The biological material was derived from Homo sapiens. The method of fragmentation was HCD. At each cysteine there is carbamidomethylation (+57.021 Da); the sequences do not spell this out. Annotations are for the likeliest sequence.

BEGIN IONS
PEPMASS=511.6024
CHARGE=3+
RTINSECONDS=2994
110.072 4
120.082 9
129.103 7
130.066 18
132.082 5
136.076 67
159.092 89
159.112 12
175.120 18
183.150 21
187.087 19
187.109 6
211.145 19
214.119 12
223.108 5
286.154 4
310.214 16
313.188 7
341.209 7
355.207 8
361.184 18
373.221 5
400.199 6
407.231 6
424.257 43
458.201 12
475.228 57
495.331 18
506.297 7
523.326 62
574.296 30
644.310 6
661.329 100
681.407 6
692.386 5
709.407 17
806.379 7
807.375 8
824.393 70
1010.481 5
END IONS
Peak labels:
175.120  y1 +R
361.184  y3 +GE
475.228  y4 +N
574.296  y5 +V
661.329  y6 +S
824.393  y7 +Y
1010.481  y8 +W
211.145  b2 +PI
310.214  b3 +V
424.257  b4 +N
523.326  b5 +V
709.407  b6 +W
286.154  y2-H2O
458.201  y4-NH3
806.379  y7-H2O
407.231  b4-NH3
506.297  b5-NH3
692.386  b6-NH3
183.150  a2
495.331  a5
681.407  a6
159.112  SV-CO internal
187.109  SV internal
214.119  VN internal
313.188  VNV internal
400.199  NVW internal
136.076  Y immonium
159.092  W immonium
807.375  y7-H2O+i
Top hit: PIVNVWYSVNGER, 0.99
Modifications: none
Formula: C70H105N19O20
Calculated mass: 1531.7783 Da
Precursor error: +4.6 ppm
Share of listed intensity explained: 89%
Backbone bonds with an ion: 10 of 12
Organism: Homo sapiens